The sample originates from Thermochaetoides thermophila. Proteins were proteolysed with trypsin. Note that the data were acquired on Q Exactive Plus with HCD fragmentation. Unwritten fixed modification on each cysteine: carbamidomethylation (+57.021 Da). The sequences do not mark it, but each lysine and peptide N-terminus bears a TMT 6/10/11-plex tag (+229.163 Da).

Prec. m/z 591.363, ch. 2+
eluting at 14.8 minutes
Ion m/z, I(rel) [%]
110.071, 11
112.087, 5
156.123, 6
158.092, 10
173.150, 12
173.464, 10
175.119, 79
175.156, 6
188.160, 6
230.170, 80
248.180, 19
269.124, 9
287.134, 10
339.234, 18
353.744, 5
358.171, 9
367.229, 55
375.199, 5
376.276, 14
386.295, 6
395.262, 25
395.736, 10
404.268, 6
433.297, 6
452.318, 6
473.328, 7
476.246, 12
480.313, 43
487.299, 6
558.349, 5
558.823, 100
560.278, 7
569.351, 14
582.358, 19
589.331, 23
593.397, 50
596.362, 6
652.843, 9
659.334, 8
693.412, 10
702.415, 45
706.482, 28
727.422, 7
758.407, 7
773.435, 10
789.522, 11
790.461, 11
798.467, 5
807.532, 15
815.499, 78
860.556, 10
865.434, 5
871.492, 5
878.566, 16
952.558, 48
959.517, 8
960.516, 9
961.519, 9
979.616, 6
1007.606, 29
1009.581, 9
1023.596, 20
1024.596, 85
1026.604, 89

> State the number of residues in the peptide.
It contains 8 residues.

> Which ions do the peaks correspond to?
175.12 y1 | 375.20 y3 | 476.25 y4 | 589.33 y5 | 702.42 y6 | 815.50 y7 | 367.23 b1 | 480.31 b2 | 593.40 b3 | 706.48 b4 | 353.74 b4 2+ | 807.53 b5 | 404.27 b5 2+ | 878.57 b6 | 1007.61 b7 | 158.09 y1-NH3 | 287.13 y2-NH3 | 358.17 y3-NH3 | 798.47 y7-NH3 | 789.52 b5-H2O | 395.26 b5-H2O 2+ | 860.56 b6-H2O | 339.23 a1 | 452.32 a2 | 979.62 a7 | 582.36 precursor-H2O 2+ | 110.07 H immonium | 112.09 R-NH3 immonium | 230.17 whole tag

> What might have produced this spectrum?
HLLLTAER
Posterior probability: 99%

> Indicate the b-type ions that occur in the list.
b1, b2, b3, b4, b5, b6 and b7.

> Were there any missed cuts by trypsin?
It has none.

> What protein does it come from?
NADH-ubiquinone oxidoreductase-like protein (CTHT_0009140, G0S086, Chaetomium thermophilum), residues 79 to 86.